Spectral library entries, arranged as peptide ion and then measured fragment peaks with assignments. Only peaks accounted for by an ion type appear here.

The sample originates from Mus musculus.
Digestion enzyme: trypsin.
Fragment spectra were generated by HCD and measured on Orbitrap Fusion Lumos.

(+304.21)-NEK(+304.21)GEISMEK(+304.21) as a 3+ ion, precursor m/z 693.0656
305.215 886 whole tag
419.257 224 b1+
451.320 999 y1+
548.301 245 b2+
580.362 747 y2+
583.836 514 b5++
584.341 666 b5++ M+1
640.381 189 b6++
711.404 238 y3+
740.410 296 b8-H2O++
798.435 749 y4+
911.517 285 y5+
1097.577 262 y7+
Confidence: very high

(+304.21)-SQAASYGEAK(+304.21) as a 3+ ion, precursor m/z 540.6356
102.055 52 immonium E
136.076 999 immonium Y
141.066 50 internal-AS-H2O
159.077 84 internal-AS
187.072 149 internal-GE
221.092 91 internal-YG
223.108 200 internal-SY-CO
226.164 56 y1++
251.103 77 internal-SY
258.109 33 internal-GEA
261.683 37 y2++
305.215 101 whole tag
308.125 67 internal-SYG
350.135 66 internal-YGE
392.247 78 b1+
451.321 894 y1+
492.312 31 a2+
502.296 52 b2-H2O+
520.306 489 b2+
522.358 869 y2+
563.349 84 a3+
591.343 685 b3+
633.391 53 y3-H2O+
634.386 64 a4+
651.401 228 y3+
662.381 545 b4+
690.412 73 y4-H2O+
708.423 686 y4+
721.418 75 a5+
731.402 689 b5-H2O+
749.413 657 b5+
871.487 77 y5+
894.466 55 b6-H2O+
912.477 50 b6+
958.519 60 y6+
969.498 83 b7+
Confidence: very high